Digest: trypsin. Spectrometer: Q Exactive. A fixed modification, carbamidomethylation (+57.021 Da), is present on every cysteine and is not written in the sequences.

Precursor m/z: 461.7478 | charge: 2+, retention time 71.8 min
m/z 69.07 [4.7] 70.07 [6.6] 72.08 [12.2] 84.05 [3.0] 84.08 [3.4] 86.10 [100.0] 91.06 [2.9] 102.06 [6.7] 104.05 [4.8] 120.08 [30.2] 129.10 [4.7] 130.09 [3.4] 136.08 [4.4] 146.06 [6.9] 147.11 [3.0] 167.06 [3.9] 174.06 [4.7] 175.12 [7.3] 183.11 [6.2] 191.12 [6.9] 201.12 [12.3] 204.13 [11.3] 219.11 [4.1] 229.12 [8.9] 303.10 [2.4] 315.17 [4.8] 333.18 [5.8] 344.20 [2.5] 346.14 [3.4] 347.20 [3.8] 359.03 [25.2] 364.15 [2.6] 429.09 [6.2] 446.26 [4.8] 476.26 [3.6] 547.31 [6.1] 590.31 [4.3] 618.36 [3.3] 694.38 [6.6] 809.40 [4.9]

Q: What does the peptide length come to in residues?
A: A total of 8 residues.

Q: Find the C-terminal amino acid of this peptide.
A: Lysine (K).

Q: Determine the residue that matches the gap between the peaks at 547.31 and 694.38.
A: Delta = 147.07; match: phenylalanine (F) (residue mass 147.07).

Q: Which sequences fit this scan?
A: {"IDFTLEGK": "99%"}

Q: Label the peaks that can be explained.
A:
147.11	y1
204.13	y2
333.18	y3
446.26	y4
547.31	y5
694.38	y6
809.40	y7
229.12	b2
129.10	y1-H2O
130.09	y1-NH3
315.17	y3-H2O
201.12	a2
346.14	internal DFT-H2O
364.15	internal DFT
84.05	immonium E-H2O
84.08	immonium K-NH3
86.10	immonium L/I
102.06	immonium E
120.08	immonium F

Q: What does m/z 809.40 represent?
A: Peak m/z 809.40 -> y7: the last 7 residues (DFTLEGK), charge 1+.

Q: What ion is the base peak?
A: m/z 86.10 is assigned as immonium L/I, that is, the immonium ion of leucine or isoleucine.

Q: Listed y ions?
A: y1, y2, y3, y4, y5, y6 and y7.

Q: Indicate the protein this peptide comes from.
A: Biotinidase (A0A8C4ELY3), residues 469 to 476.